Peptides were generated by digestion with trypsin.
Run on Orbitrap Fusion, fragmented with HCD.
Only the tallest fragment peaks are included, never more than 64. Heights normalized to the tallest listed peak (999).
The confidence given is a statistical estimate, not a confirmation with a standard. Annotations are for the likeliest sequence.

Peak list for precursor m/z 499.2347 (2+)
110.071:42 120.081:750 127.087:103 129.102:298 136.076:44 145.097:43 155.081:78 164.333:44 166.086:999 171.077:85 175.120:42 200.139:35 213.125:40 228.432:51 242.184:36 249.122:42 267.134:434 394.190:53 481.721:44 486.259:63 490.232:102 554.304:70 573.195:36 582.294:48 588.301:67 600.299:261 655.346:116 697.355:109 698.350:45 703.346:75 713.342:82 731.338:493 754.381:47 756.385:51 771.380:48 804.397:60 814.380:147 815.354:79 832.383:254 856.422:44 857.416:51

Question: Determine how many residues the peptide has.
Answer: Length: 9 residues.

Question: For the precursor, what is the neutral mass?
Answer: The calculation (m/z − 1.00728) × 2 returns 996.455 Da.

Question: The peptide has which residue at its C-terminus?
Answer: Phenylalanine, symbol F.

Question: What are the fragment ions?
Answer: y1 +F at 166.086, y2 +T at 267.134, b2 +KL at 242.184, b4 +ED at 486.259, b6 +GG at 600.299, b7 +M at 731.338, b8 +T at 832.383, y2-18 at 249.122, b6-18 at 582.294, b8-18 at 814.380, b8-17 at 815.354, a7 at 703.346, p-18^2+ at 490.232, immonium F at 120.081

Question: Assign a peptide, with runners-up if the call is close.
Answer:
- KLEDGGMTF (0.99)